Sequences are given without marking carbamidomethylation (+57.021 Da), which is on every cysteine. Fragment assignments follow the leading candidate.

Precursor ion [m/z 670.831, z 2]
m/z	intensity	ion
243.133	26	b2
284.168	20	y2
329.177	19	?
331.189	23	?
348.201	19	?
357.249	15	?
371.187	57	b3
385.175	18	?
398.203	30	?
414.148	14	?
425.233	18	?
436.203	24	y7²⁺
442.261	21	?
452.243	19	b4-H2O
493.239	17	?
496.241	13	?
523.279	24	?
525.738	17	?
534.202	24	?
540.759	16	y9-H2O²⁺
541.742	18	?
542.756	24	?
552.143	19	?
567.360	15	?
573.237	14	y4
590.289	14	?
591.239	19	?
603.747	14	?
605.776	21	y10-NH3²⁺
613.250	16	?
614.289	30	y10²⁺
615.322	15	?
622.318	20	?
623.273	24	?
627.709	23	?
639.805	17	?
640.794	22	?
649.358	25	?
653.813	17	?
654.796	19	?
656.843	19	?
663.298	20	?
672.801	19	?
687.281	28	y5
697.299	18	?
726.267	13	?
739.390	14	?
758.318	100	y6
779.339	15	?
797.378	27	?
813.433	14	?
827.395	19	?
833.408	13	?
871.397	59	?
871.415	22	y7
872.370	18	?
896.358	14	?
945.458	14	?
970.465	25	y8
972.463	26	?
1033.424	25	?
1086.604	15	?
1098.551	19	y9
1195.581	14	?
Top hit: IEQVIANCEHK
Probability correct: 99%
Bonds covered: 8 of 10
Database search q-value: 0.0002
Observed mass: 1339.647 Da
Termini: one end was not made by the enzyme
Residues whose order the peaks leave open: C8-E9, H10-K11

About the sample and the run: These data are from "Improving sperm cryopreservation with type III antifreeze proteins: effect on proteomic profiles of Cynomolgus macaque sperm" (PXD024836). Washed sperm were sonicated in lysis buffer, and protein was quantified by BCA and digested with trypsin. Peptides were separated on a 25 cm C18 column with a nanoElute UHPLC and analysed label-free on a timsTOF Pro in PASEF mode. Recorded for this sample: organism: Macaca fascicularis; material: sperm. Peptides were produced with trypsin as the protease. Acquisition was done on timsTOF Pro.